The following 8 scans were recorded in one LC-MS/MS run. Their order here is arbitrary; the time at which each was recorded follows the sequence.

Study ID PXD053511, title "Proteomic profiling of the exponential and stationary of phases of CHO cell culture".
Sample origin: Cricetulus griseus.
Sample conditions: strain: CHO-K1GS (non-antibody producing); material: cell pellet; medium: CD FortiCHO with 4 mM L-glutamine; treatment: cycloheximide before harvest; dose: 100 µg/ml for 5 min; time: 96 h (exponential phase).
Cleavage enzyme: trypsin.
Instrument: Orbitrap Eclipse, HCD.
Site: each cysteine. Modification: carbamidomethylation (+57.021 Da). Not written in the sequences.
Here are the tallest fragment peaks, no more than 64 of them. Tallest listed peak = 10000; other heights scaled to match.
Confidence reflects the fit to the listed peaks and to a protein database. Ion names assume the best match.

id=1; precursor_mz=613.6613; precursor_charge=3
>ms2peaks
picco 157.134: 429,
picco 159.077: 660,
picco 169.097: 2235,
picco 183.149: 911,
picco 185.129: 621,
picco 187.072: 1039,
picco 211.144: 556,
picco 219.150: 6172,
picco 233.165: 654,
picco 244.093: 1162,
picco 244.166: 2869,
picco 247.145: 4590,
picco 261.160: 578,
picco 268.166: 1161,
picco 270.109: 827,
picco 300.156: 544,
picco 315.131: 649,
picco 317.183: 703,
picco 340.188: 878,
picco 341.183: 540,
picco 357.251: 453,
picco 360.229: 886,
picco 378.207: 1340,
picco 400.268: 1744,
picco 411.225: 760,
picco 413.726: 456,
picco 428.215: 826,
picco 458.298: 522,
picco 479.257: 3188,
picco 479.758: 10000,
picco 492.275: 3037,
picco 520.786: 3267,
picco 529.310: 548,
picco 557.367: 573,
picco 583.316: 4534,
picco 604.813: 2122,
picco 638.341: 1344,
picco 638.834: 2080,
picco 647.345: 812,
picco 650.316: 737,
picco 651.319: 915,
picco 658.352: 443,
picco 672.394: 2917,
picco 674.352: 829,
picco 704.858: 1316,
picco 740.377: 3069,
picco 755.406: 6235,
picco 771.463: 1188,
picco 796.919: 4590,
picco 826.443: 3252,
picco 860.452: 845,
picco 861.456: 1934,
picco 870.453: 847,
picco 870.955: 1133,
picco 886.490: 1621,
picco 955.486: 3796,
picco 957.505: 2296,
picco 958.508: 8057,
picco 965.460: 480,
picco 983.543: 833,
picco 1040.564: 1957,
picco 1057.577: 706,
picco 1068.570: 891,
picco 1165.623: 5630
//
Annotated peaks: 157.134 -> LA-28 internal | 159.077 -> AD-28 internal | 169.097 -> AP internal | 183.149 -> PI-28 internal | 185.129 -> LA internal | 187.072 -> AD internal | 211.144 -> PI internal | 219.150 -> a2 | 233.165 -> FL-28 internal | 244.093 -> DQ internal | 247.145 -> b2 | 261.160 -> FL internal | 300.156 -> LAD internal | 315.131 -> ADQ internal | 340.188 -> PIE internal | 360.229 -> b3 | 378.207 -> y6^2+ | 400.268 -> y3 | 411.225 -> PIEA internal | 413.726 -> y7^2+ | 428.215 -> LADQ internal | 529.310 -> y4 | 583.316 -> y10^2+ | 638.341 -> y11-18^2+ | 638.834 -> y11-17^2+ | 647.345 -> y11^2+ | 658.352 -> y5 | 674.352 -> b6 | 704.858 -> y12^2+ | 740.377 -> y13^2+ | 755.406 -> y6 | 796.919 -> y14^2+ | 826.443 -> y7 | 861.456 -> y15-18^2+ | 870.453 -> y15^2+ | 870.955 -> y15^2+ isotope | 955.486 -> y8 | 1068.570 -> y9 | 1165.623 -> y10
Putative peptide: VFLADQPIEAPEEPRK, 99%
tR = 55.2 min

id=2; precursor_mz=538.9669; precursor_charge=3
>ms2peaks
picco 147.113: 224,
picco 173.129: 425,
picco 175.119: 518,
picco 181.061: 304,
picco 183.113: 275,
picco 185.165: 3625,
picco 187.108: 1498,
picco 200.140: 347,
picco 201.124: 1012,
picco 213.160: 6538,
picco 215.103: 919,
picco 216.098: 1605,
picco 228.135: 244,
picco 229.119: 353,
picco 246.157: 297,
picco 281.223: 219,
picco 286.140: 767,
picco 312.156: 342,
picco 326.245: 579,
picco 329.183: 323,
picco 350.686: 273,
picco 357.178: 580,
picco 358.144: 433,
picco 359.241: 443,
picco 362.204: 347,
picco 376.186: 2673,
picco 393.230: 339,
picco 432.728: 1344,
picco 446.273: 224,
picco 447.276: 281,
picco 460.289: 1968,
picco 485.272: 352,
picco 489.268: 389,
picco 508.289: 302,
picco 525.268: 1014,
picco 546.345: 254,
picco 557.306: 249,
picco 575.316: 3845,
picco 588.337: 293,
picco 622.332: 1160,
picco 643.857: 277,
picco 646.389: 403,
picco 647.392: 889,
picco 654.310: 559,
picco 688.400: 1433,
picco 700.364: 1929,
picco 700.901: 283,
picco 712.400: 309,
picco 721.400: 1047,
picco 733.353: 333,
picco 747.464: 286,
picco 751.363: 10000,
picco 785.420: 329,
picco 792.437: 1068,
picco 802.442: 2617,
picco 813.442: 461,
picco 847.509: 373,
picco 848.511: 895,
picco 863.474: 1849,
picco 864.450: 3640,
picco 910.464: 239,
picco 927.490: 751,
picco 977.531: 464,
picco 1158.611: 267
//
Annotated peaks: 175.119 -> y1 | 216.098 -> b2 | 246.157 -> y2 | 312.156 -> b3-17 | 329.183 -> b3 | 350.686 -> b6^2+ | 359.241 -> y3 | 460.289 -> y4 | 485.272 -> IKNE internal | 557.306 -> y5-18 | 575.316 -> y5 | 643.857 -> y11^2+ | 688.400 -> y6 | 700.364 -> b6 | 785.420 -> y7-17 | 802.442 -> y7 | 813.442 -> b7 | 910.464 -> b8-17 | 927.490 -> b8 | 1158.611 -> y10
Putative peptide: SQIKNEINIDTLAR, 99%
Probable second peptide in the scan: DVAAVNGLYR (2+), giving 215.103 -> b2 | 286.140 -> b3 | 357.178 -> b4 | 508.289 -> y4 | 622.332 -> y5 | 721.400 -> y6 | 792.437 -> y7 | 863.474 -> y8
tR = 51.2 min

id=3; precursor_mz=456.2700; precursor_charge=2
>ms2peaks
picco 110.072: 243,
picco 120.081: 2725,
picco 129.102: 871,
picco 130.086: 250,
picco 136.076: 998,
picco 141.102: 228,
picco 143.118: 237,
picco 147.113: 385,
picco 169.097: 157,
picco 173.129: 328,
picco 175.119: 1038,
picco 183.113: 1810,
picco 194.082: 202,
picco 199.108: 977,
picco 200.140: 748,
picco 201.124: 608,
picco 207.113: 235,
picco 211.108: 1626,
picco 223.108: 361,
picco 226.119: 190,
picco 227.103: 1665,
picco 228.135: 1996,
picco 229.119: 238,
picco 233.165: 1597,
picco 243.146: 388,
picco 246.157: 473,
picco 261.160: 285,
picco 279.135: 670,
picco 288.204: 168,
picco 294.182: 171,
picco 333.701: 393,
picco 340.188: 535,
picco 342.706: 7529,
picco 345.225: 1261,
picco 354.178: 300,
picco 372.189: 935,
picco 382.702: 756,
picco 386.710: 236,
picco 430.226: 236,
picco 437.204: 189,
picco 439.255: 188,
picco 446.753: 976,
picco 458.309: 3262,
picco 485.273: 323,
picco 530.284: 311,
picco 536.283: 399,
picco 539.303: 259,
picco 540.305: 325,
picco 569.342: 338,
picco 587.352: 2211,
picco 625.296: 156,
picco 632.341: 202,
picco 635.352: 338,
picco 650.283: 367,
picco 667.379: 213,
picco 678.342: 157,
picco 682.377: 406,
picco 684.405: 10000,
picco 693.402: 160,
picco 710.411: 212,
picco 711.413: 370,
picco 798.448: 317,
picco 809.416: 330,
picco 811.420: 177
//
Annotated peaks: 175.119 -> y1 | 199.108 -> PE-28 internal | 200.140 -> a2 | 211.108 -> b2-17 | 227.103 -> PE internal | 228.135 -> b2 | 246.157 -> y2 | 294.182 -> y5^2+ | 333.701 -> y6-18^2+ | 340.188 -> PEI internal | 342.706 -> y6^2+ | 345.225 -> y3 | 437.204 -> b4-17 | 439.255 -> PEIV internal | 458.309 -> y4 | 569.342 -> y5-18 | 587.352 -> y5 | 667.379 -> y6-17 | 684.405 -> y6 | 798.448 -> y7
Putative peptide: LNPEIVAR, 99%
tR = 38.2 min

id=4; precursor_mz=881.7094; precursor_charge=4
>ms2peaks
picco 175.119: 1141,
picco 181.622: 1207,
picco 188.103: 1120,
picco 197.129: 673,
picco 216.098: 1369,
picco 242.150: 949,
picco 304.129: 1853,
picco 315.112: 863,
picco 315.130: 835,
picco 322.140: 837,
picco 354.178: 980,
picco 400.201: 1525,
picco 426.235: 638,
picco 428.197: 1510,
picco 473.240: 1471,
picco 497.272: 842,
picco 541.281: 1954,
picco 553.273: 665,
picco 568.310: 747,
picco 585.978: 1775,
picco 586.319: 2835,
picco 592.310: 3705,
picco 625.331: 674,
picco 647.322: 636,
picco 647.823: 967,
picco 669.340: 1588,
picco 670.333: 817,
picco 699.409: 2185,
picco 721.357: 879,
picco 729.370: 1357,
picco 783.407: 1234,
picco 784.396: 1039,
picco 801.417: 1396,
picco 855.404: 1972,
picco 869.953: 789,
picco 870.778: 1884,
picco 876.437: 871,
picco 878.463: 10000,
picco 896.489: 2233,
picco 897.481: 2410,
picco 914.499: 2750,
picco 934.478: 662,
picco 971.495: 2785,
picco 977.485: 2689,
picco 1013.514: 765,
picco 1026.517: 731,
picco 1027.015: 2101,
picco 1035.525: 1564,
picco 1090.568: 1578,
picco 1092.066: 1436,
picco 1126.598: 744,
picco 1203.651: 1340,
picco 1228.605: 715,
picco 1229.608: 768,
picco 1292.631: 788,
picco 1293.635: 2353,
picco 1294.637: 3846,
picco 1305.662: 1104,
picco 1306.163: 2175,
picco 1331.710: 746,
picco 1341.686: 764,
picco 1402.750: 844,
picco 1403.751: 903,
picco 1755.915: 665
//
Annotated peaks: 188.103 -> a2 | 197.129 -> PV internal | 216.098 -> b2 | 242.150 -> IQ internal | 315.112 -> PCG internal | 315.130 -> QGE internal | 354.178 -> PGAQ internal | 428.197 -> LPCG internal | 473.240 -> PVFE internal | 541.281 -> b5-18 | 553.273 -> PGAQAQ internal | 585.978 -> y16^3+ | 592.310 -> y5 | 669.340 -> PCGIIQ internal | 699.409 -> PVFELL internal | 729.370 -> y6 | 783.407 -> b7-18 | 801.417 -> b7 | 869.953 -> y16-17^2+ | 870.778 -> y24^3+ | 876.437 -> y7 | 878.463 -> y16^2+ | 896.489 -> b8-18 | 897.481 -> b8-17 | 914.499 -> b8 | 934.478 -> y17-17^2+ | 971.495 -> y18^2+ | 977.485 -> y8 | 1026.517 -> y19-18^2+ | 1027.015 -> y19-17^2+ | 1035.525 -> y19^2+ | 1090.568 -> y9 | 1092.066 -> y20^2+ | 1203.651 -> y10 | 1228.605 -> b11 | 1229.608 -> b11 isotope | 1305.662 -> y24^2+ | 1306.163 -> y24^2+ isotope | 1331.710 -> y11 | 1341.686 -> b12 | 1402.750 -> y12 | 1403.751 -> y12 isotope | 1755.915 -> y16
Putative peptide: NTPVFELLPCGIIQGEPGAQAQLITFHPSFNK, 99%
tR = 109.5 min

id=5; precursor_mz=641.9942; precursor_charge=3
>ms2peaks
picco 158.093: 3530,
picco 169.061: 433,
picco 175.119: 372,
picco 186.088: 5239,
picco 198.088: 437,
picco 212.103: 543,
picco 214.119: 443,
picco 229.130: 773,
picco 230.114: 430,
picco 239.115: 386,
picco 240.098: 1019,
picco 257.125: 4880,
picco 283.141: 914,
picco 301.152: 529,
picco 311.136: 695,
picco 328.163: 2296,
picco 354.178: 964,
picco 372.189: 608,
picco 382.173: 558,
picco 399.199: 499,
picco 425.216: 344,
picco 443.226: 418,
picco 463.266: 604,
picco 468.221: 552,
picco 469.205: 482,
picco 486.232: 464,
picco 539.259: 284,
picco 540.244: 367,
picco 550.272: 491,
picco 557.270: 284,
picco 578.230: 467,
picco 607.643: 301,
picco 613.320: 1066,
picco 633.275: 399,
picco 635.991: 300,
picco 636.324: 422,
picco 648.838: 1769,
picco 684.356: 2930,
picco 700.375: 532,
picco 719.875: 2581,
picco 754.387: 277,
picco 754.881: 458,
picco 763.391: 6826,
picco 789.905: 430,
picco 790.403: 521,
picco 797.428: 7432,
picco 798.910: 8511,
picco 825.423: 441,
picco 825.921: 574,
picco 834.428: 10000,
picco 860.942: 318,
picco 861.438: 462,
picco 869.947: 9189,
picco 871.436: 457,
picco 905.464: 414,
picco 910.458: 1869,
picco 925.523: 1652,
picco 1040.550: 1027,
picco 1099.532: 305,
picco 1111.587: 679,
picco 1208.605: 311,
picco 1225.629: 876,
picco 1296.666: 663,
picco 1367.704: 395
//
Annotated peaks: 158.093 -> a2 | 169.061 -> b2-17 | 175.119 -> y1 | 186.088 -> b2 | 212.103 -> AAS-18 internal | 214.119 -> VN internal | 229.130 -> a3 | 230.114 -> AAS internal | 239.115 -> b3-18 | 240.098 -> b3-17 | 257.125 -> b3 | 301.152 -> AAAS internal | 311.136 -> b4-17 | 328.163 -> b4 | 372.189 -> VNGT internal | 382.173 -> b5-17 | 399.199 -> b5 | 463.266 -> y9^2+ | 468.221 -> b6-18 | 469.205 -> b6-17 | 486.232 -> b6 | 539.259 -> b7-18 | 540.244 -> b7-17 | 557.270 -> b7 | 613.320 -> y12^2+ | 635.991 -> precursor-18^3+ | 636.324 -> precursor-17^3+ | 648.838 -> y13^2+ | 684.356 -> y14^2+ | 700.375 -> y7 | 719.875 -> y15^2+ | 754.387 -> y16-18^2+ | 754.881 -> y16-17^2+ | 763.391 -> y16^2+ | 789.905 -> y17-18^2+ | 790.403 -> y17-17^2+ | 797.428 -> y8 | 798.910 -> y17^2+ | 825.423 -> y18-18^2+ | 825.921 -> y18-17^2+ | 834.428 -> y18^2+ | 860.942 -> y19-18^2+ | 861.438 -> y19-17^2+ | 869.947 -> y19^2+ | 905.464 -> y20^2+ | 925.523 -> y9 | 1040.550 -> y10 | 1111.587 -> y11 | 1208.605 -> y12-17 | 1225.629 -> y12 | 1296.666 -> y13 | 1367.704 -> y14
Putative peptide: NAAAASAAANADKPGPVNGTR, 99%
tR = 23.4 min

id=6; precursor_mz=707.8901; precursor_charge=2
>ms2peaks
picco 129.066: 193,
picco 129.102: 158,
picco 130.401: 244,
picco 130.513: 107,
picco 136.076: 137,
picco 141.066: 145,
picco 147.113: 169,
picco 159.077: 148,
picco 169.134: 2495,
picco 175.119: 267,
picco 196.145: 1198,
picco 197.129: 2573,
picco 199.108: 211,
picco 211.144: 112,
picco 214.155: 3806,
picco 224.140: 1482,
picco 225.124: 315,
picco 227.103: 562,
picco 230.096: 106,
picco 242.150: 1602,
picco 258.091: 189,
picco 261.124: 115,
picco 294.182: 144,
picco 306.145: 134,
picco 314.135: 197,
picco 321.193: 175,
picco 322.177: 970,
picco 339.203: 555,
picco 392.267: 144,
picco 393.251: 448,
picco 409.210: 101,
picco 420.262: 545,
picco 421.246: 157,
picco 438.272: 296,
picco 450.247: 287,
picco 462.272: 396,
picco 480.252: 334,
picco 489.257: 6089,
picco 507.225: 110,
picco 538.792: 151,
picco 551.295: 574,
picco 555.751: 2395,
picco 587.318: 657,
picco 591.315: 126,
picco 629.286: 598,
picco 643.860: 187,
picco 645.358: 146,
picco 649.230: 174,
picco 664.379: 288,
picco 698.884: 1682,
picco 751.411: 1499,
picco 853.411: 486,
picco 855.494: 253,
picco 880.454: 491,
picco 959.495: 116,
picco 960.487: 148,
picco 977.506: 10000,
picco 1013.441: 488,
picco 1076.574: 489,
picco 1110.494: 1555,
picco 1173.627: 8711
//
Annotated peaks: 169.134 -> PV-28 internal | 175.119 -> y1 | 197.129 -> PV internal | 199.108 -> PE-28 internal | 211.144 -> LP internal | 214.155 -> a2 | 224.140 -> b2-18 | 225.124 -> b2-17 | 227.103 -> PE internal | 242.150 -> b2 | 314.135 -> PES internal | 321.193 -> b3-18 | 322.177 -> b3-17 | 339.203 -> b3 | 420.262 -> b4-18 | 421.246 -> b4-17 | 438.272 -> b4 | 450.247 -> y4 | 480.252 -> y9-18^2+ | 489.257 -> y9^2+ | 538.792 -> y10^2+ | 551.295 -> y5 | 587.318 -> y11^2+ | 643.860 -> y12^2+ | 698.884 -> precursor-18^2+ | 880.454 -> y8 | 959.495 -> y9-18 | 960.487 -> y9-17 | 977.506 -> y9 | 1076.574 -> y10 | 1173.627 -> y11
Putative peptide: QLPVPESITGFAR, 99%
Probable second peptide in the scan: SAFPCFDEPAFK (2+), giving 147.113 -> y1 | 159.077 -> b2 | 294.182 -> y2 | 306.145 -> b3 | 462.272 -> y4 | 591.315 -> y5 | 853.411 -> y7 | 1013.441 -> y8 | 1110.494 -> y9
tR = 76.7 min

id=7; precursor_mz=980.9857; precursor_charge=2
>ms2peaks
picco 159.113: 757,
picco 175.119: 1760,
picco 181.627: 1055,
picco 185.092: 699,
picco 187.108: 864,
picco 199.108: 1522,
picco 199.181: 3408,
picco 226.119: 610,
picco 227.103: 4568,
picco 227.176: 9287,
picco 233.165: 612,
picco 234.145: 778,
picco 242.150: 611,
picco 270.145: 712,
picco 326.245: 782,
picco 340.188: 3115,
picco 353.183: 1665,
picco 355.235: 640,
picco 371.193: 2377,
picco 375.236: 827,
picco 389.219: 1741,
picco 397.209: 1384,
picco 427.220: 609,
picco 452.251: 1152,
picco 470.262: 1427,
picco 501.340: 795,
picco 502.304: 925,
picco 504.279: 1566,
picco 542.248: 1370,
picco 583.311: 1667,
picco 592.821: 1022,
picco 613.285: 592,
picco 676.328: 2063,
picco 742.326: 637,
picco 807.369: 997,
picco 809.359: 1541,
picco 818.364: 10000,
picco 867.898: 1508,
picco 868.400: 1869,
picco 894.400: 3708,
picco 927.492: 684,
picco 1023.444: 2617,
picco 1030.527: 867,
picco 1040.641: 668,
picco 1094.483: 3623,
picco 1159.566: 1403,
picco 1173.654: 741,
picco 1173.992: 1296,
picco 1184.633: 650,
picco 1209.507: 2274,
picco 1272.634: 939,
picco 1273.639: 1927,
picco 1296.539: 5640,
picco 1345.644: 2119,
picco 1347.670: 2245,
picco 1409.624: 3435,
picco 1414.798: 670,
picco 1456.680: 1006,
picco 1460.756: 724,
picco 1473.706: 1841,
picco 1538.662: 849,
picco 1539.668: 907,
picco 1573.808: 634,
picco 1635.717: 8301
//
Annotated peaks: 175.119 -> y1 | 199.108 -> PE-28 internal | 199.181 -> a2 | 227.103 -> PE internal | 227.176 -> b2 | 326.245 -> b3 | 340.188 -> PEL internal | 375.236 -> y3 | 427.220 -> PELS internal | 504.279 -> y4 | 542.248 -> PELSD internal | 613.285 -> PELSDA internal | 676.328 -> y6 | 807.369 -> y7 | 809.359 -> y15-18^2+ | 818.364 -> y15^2+ | 867.898 -> y16^2+ | 868.400 -> y16^2+ isotope | 894.400 -> y8 | 1023.444 -> y9 | 1094.483 -> y10 | 1209.507 -> y11 | 1296.539 -> y12 | 1409.624 -> y13 | 1538.662 -> y14 | 1539.668 -> y14 isotope | 1635.717 -> y15
Putative peptide: LLVPELSDAESMGDETVR, 99%
tR = 84.2 min

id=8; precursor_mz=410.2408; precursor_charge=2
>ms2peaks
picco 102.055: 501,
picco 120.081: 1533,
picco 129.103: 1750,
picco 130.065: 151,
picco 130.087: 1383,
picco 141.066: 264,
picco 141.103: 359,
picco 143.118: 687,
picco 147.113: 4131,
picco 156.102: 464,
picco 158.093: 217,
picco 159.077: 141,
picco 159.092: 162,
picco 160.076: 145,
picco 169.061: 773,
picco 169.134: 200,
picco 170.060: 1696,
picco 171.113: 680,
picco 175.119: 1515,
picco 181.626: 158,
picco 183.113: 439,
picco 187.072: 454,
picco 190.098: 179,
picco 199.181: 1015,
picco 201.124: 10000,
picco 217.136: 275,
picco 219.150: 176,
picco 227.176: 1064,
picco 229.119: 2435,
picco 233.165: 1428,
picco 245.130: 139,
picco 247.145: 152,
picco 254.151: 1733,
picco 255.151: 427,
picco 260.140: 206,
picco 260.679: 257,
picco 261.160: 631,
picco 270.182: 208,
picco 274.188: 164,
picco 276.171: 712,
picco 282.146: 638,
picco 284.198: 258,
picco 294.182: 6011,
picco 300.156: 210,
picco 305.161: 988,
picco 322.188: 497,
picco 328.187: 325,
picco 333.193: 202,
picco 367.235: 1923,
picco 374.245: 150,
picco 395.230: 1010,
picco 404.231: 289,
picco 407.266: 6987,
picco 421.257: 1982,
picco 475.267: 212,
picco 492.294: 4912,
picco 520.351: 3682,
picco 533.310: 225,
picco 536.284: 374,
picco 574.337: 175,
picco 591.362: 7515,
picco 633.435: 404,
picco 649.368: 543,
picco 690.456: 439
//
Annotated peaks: 120.081 -> immonium F | 143.118 -> VA-28 internal | 158.093 -> y1-17 | 171.113 -> VA internal | 175.119 -> y1 | 201.124 -> a2 | 219.150 -> VF-28 internal | 229.119 -> b2 | 247.145 -> VF internal | 270.182 -> VAV internal | 284.198 -> IVA internal | 305.161 -> y2-17 | 322.188 -> y2 | 328.187 -> b3 | 404.231 -> y3-17 | 421.257 -> y3 | 475.267 -> y4-17 | 492.294 -> y4 | 574.337 -> y5-17 | 591.362 -> y5
Putative peptide: DIVAVFR, 95%
Probable second peptide in the scan: EGIILFK (2+), giving 147.113 -> y1 | 187.072 -> b2 | 294.182 -> y2 | 300.156 -> b3 | 407.266 -> y3 | 520.351 -> y4 | 633.435 -> y5 | 690.456 -> y6
tR = 66.6 min